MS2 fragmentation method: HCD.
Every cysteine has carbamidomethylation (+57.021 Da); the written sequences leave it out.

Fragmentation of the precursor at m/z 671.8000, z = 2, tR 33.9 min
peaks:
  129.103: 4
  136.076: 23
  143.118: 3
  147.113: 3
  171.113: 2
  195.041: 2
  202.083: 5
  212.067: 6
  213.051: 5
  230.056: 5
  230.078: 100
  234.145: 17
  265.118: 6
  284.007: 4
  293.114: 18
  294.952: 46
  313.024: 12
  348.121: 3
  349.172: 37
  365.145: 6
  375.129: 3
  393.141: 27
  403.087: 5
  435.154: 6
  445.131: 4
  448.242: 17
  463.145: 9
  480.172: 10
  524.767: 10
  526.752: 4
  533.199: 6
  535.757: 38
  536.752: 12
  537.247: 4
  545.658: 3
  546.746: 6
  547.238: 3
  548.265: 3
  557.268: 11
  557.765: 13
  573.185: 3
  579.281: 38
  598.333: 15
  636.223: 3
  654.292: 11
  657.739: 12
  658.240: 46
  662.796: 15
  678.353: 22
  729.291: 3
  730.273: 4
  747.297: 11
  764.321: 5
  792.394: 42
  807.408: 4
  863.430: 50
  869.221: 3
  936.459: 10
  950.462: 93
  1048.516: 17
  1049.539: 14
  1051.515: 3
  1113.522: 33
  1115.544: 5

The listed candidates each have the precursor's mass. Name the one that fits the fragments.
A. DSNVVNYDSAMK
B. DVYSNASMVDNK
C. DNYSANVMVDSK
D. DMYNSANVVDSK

Option C. Matched b and y ions stand at 1 for A, 1 for B, 15 for C and 4 for D.

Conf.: confident, 99%
What each peak is:
- 129.103: y1-H2O
- 136.076: imm(Y)
- 147.113: y1
- 202.083: a2
- 212.067: b2-H2O
- 213.051: b2-NH3
- 230.078: b2
- 234.145: y2
- 349.172: y3
- 365.145: a3
- 375.129: b3-H2O
- 393.141: b3
- 448.242: y4
- 463.145: b4-NH3
- 480.172: b4
- 533.199: b5-H2O
- 548.265: y10-H2O 2+
- 557.268: y10 2+
- 557.765: y10 2+ iso1
- 579.281: y5
- 662.796: precursor-H2O 2+
- 678.353: y6
- 747.297: b7-NH3
- 764.321: b7
- 792.394: y7
- 863.430: y8
- 950.462: y9
- 1113.522: y10